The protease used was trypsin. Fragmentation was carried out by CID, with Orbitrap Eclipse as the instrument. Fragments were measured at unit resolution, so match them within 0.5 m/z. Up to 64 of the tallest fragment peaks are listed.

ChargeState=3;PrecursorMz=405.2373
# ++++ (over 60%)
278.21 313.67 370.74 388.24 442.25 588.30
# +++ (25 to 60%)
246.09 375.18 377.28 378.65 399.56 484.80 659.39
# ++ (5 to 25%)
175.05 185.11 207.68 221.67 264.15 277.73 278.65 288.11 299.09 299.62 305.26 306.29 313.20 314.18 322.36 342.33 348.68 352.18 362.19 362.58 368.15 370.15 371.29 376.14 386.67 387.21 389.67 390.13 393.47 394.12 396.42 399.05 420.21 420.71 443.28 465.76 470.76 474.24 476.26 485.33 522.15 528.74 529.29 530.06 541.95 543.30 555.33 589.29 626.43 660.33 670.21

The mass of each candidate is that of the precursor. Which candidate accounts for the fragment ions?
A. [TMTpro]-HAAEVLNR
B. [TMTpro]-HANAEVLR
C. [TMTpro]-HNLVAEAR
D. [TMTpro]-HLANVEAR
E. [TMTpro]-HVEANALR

Chosen: D ([TMTpro]-HLANVEAR). Matched b and y ions stand at 4 for A, 7 for B, 9 for C, 16 for D and 7 for E.

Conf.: very high
Peak identities: [(175.05, "y1"), (221.67, "b1^2"), (246.09, "y2"), (278.21, "b2^2"), (313.67, "b3^2"), (370.74, "b4^2"), (375.18, "y3"), (386.67, "y7^2"), (399.56, "precursor-H2O^3"), (420.21, "b5^2"), (442.25, "b1"), (443.28, "b1 13C"), (474.24, "y4"), (484.80, "b6^2"), (555.33, "b2"), (588.30, "y5"), (589.29, "y5 13C"), (626.43, "b3"), (659.39, "y6"), (660.33, "y6 13C")]